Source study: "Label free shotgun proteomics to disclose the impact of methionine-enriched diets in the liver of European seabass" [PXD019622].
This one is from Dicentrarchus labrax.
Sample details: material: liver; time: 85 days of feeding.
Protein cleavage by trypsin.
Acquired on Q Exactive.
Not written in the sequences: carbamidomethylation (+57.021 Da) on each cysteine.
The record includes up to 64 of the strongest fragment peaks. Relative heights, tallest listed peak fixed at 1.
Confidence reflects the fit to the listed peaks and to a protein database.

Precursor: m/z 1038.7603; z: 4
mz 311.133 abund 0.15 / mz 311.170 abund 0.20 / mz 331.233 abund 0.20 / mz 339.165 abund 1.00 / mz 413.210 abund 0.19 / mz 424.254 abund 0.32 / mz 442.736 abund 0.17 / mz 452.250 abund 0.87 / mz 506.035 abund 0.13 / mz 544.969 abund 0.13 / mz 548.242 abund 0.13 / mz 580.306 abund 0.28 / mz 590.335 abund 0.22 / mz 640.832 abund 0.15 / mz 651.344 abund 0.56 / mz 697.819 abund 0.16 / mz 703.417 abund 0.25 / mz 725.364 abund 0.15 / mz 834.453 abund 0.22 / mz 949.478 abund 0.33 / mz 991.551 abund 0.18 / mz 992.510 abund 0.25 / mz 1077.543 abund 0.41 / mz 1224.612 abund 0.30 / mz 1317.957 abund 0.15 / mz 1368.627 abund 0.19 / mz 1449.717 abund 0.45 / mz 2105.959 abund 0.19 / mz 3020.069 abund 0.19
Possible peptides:
1. (-17.03)-QNLLQAAGNVGQASGELLSHIGETDTDPQFQDMLMQLAK (fairly confident, 90%)
PTMs: cyclisation to pyroglutamate on the N-terminus | Formula: C177H283N49O62S2 | Explained intensity: 74% | Cleavages seen: 13 of 38 | Precursor neutral mass: 4151.012 Da | Order not shown by the fragments: Q1-L3, A7-V10, G11-D27, P28-Q29, M35-Q36, L37-K39
Peak annotations: [(331.233, "y3"), (590.335, "y5"), (703.417, "y6"), (834.453, "y7"), (949.478, "y8"), (1077.543, "y9"), (1224.612, "y10"), (1449.717, "y12"), (725.364, "y12++"), (339.165, "b3"), (452.250, "b4"), (580.306, "b5"), (651.344, "b6"), (992.510, "b10"), (311.170, "a3"), (424.254, "a4")]